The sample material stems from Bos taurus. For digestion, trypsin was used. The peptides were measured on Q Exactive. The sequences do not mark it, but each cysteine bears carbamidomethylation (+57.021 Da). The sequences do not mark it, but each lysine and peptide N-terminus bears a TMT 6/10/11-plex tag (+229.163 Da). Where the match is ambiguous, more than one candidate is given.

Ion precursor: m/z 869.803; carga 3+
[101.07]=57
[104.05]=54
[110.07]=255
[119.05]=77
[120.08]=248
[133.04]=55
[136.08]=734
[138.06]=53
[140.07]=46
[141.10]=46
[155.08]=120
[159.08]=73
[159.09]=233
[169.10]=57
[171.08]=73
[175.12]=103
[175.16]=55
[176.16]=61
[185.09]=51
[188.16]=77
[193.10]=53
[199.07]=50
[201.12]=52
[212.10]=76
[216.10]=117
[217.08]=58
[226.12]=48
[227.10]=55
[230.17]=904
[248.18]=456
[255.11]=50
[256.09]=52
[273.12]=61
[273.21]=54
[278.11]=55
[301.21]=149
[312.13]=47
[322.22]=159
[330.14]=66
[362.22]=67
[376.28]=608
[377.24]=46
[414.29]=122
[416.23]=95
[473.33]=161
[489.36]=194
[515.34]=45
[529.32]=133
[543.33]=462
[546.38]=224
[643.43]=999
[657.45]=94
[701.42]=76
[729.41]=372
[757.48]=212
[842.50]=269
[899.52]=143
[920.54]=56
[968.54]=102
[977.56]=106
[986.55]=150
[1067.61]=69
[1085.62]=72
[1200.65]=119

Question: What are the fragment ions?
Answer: 376.28 y1 +K; 489.36 y2 +L; 546.38 y3 +G; 643.43 y4 +P; 322.22 y4++; 757.48 y5 +N; 920.54 y6 +Y; 977.56 y7 +G; 301.21 b1 +A; 414.29 b2 +L; 543.33 b3 +E; 729.41 b4 +W; 842.50 b5 +L; 899.52 b6 +G; 986.55 b7 +S; 968.54 b7-H2O; 273.21 a1; 515.34 a3; 701.42 a4; 155.08 internal PG; 159.08 internal TG; 199.07 internal DT-H2O; 201.12 internal SI; 212.10 internal NP; 216.10 internal TGG; 217.08 internal DT; 278.11 internal YN; 330.14 internal TGGN; 136.08 imm(Y); 159.09 imm(W); 230.17 cleaved tag

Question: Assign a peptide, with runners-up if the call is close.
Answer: ALEWLGSIDTGGNSGYNPGLK - 0.99

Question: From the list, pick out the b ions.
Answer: b1, b2, b3, b4, b5, b6 and b7.

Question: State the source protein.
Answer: Ig heavy chain variable region (A0A6B9SCC1), residues 44 to 64.